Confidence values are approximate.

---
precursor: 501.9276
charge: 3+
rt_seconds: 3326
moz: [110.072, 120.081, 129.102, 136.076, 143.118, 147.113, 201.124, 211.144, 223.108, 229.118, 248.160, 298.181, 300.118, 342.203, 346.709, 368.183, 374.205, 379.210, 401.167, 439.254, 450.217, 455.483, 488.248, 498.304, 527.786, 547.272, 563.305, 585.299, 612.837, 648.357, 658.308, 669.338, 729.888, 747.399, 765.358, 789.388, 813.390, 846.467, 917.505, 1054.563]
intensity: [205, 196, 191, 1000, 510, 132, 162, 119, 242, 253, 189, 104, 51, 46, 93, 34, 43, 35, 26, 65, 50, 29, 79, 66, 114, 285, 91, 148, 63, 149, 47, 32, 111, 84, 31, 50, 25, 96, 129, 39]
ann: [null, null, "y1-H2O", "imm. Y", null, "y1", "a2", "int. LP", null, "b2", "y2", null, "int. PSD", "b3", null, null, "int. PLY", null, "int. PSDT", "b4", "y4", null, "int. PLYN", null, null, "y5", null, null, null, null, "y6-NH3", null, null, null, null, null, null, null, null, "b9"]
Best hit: VELPLYNQPSDTK
Probability: 99%
Molecular formula: C67H106N16O23; Precursor error: -0.5 ppm; Explained intensity: 51%; Bond coverage: 7 of 12; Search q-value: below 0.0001; Taxon: Mus musculus

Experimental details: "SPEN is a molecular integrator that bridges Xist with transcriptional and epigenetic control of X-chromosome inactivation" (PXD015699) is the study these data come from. organism=Mus musculus. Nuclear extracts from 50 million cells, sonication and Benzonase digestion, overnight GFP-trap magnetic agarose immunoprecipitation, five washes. Recorded for this sample: material: nuclear extract; extract: GFP-trap immunoprecipitate. enzyme=trypsin. Peptides were fragmented with HCD and the spectra were recorded on Q Exactive HF-X.